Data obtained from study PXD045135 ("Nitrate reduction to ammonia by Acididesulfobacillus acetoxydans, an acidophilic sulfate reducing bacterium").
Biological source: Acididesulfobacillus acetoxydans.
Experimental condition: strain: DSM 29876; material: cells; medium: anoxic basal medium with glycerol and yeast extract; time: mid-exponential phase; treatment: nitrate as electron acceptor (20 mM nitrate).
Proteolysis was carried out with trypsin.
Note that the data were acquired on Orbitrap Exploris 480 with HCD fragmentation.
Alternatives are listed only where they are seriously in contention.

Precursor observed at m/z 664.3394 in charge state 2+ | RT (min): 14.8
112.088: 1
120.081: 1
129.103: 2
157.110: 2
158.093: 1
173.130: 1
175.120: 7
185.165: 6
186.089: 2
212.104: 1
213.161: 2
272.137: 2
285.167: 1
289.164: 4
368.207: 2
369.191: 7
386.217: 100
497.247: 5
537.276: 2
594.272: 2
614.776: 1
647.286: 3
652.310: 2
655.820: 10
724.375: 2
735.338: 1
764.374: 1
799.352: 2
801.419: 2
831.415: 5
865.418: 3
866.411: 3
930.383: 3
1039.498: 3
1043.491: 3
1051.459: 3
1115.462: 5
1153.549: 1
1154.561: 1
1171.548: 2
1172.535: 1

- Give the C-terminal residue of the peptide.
  It is arginine (R).

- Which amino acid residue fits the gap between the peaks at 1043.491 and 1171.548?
  The gap is 128.057, which matches glutamine (Q), residue mass 128.059.

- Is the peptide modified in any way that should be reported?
  No, none to report.

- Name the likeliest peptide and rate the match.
  RQPDLNWENR
Reliability: strong
Next best: none found

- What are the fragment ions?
  imm(R-NH3) = 112.088; y1-H2O = 157.110; y1-NH3 = 158.093; y1 = 175.120; y2-NH3 = 272.137; b2 = 285.167; y2 = 289.164; b4 = 497.247; precursor-NH3++ = 655.820; b6 = 724.375; y6 = 831.415; b8 = 1039.498; y8 = 1043.491; b9 = 1153.549; b9 iso1 = 1154.561; y9 = 1171.548

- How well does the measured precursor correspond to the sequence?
  The calculated m/z is 664.3287, so the error is +16.1 ppm.